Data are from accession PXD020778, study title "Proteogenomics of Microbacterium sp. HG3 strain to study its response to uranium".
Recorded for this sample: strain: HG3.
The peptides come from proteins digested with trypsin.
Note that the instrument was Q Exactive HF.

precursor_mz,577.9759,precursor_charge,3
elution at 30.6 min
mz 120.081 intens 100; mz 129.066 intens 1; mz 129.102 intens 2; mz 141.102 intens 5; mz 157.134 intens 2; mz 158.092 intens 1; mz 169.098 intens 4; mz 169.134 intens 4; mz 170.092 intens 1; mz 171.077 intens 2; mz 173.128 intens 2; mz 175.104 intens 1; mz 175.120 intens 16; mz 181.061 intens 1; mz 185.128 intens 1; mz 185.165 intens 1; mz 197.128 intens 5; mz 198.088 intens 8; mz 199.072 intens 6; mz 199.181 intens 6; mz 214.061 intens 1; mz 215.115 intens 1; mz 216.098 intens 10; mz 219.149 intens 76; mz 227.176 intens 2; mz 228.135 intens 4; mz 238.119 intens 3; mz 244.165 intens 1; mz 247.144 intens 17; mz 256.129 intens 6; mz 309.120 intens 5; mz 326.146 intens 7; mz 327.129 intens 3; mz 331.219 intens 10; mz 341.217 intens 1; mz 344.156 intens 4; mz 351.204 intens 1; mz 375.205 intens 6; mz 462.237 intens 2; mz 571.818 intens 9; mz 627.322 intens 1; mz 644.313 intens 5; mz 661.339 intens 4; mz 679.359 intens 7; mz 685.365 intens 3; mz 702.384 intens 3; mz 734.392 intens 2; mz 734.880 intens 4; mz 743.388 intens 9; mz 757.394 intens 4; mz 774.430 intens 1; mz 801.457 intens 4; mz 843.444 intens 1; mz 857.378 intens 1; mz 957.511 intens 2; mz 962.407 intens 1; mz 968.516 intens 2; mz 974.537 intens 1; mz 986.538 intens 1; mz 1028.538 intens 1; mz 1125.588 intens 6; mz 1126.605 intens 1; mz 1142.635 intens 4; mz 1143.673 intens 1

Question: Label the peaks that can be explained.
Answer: 175.12 (y1), 331.22 (y2), 661.34 (y6), 774.43 (y7), 974.54 (y9), 1142.64 (y11), 571.82 (y11^2+), 679.36 (y13^2+), 743.39 (y14^2+), 247.14 (b2), 375.21 (b3), 462.24 (b4), 158.09 (y1-NH3), 644.31 (y6-NH3), 757.39 (y7-NH3), 957.51 (y9-NH3), 1028.54 (y10-NH3), 1125.59 (y11-NH3), 627.32 (y12-NH3^2+), 734.39 (y14-H2O^2+), 734.88 (y14-NH3^2+), 219.15 (a2), 141.10 (int(PA-CO)), 169.10 (int(PA)), 198.09 (int(QS-H2O)), 199.18 (int(II-CO)), 216.10 (int(QS)), 227.18 (int(II)), 228.14 (int(VQ)), 238.12 (int(PAS-H2O)), 256.13 (int(PAS)), 326.15 (int(QSQ-H2O)), 344.16 (int(QSQ)), 120.08 (imm F)

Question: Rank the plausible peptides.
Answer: {"FVQSQPASIIGSGERR": 0.99}